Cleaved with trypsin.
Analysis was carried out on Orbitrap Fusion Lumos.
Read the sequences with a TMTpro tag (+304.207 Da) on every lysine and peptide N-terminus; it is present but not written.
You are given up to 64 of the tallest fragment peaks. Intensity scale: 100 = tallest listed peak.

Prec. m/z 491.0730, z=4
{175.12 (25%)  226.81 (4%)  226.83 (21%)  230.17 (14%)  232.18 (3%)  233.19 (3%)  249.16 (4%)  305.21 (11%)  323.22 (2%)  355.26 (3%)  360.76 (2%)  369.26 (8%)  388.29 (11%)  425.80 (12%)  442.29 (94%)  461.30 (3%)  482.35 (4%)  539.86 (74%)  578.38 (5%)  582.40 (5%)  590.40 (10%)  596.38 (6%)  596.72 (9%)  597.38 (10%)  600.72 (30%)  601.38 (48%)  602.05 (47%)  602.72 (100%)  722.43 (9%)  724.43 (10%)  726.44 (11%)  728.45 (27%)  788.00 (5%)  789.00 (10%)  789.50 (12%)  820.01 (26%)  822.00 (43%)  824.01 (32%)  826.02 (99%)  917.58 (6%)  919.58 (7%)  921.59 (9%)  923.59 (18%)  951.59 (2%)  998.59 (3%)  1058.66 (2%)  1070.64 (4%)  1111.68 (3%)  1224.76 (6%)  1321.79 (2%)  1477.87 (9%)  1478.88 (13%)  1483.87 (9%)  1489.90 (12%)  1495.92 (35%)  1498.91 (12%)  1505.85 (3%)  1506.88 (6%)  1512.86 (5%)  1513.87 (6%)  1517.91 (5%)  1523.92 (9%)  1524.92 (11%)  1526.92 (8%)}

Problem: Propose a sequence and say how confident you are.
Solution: KLLDYLKR
Probability: 99%

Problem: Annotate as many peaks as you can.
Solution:
mz,ion
175.12,y(1)
305.21,intact tag
360.76,y(3)²⁺
369.26,b(1)²⁺
425.80,b(2)²⁺
442.29,y(4)²⁺
482.35,b(3)²⁺
539.86,b(4)²⁺
590.40,y(2)-NH3
998.59,y(5)
1111.68,y(6)
1224.76,y(7)